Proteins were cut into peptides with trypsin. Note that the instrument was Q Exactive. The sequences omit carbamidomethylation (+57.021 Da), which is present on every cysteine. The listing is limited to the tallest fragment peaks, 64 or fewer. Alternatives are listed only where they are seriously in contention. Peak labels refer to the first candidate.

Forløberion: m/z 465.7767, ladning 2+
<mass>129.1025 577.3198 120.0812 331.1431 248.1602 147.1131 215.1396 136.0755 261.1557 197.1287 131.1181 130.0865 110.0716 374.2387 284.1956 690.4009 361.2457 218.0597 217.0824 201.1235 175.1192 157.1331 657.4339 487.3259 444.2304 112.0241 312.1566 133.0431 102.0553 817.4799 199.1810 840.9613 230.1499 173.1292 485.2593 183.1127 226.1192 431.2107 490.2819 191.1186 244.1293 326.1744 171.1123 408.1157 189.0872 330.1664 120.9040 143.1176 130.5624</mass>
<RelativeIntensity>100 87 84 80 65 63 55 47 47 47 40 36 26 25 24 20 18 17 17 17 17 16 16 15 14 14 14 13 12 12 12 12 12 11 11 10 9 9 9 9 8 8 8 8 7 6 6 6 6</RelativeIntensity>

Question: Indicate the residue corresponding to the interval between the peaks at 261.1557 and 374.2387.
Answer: It works out to 113.0830, which fits leucine or isoleucine (L/I) (residue mass 113.0841).

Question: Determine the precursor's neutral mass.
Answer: 929.539 Da, found by subtracting 1.00728 from the m/z and multiplying the difference by 2.

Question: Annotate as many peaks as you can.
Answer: 147.1131 [y1 +K]; 261.1557 [y2 +N]; 374.2387 [y3 +L]; 487.3259 [y4 +I]; 657.4339 [y6 +GI]; 331.1431 [b3 +ICG]; 444.2304 [b4 +I]; 129.1025 [y1-H2O]; 130.0865 [y1-NH3]; 244.1293 [y2-NH3]; 284.1956 [internal GII]; 133.0431 [imm C(cam)]

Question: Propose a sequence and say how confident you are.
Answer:
  ICGIILNK, high

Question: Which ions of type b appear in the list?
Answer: b3 and b4.